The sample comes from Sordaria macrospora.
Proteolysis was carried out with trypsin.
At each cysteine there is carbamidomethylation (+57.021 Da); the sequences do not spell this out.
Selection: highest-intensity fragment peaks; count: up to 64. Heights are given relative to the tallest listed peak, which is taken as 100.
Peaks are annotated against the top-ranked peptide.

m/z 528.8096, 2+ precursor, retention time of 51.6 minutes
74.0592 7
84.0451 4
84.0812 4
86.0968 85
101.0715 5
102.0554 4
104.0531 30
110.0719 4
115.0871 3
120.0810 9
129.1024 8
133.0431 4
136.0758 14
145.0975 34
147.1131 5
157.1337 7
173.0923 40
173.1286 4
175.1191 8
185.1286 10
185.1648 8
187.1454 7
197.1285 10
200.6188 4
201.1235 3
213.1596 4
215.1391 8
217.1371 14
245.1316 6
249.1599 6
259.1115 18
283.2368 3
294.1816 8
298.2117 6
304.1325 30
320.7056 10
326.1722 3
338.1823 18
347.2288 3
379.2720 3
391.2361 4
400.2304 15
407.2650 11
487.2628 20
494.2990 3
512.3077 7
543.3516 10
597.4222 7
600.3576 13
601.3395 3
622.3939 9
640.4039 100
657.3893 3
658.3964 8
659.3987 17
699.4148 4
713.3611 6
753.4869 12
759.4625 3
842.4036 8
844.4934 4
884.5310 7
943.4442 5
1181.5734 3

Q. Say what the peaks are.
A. a1 (74.0592); imm. K-NH3 (84.0812); imm. L/I (86.0968); imm. M (104.0531); y1-H2O (129.1024); a2 (145.0975); y1 (147.1131); b2 (173.0923); internal LS-CO (173.1286); internal VL-CO (185.1648); internal PV (197.1285); internal LS (201.1235); internal VL (213.1596); internal ML-CO (217.1371); internal ML (245.1316); internal PPV (294.1816); b3 (304.1325); y6^2+ (320.7056); y3 (347.2288); internal LPPV (407.2650); internal PPVLS (494.2990); y5 (543.3516); y6-H2O (622.3939); y6 (640.4039); y7 (753.4869); y8 (884.5310)

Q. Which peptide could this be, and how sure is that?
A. TAMLPPVLSK
Match confidence: 99%

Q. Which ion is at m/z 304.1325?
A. m/z 304.1325 is identified as b3, representing the first 3 residues (TAM), charge 1+.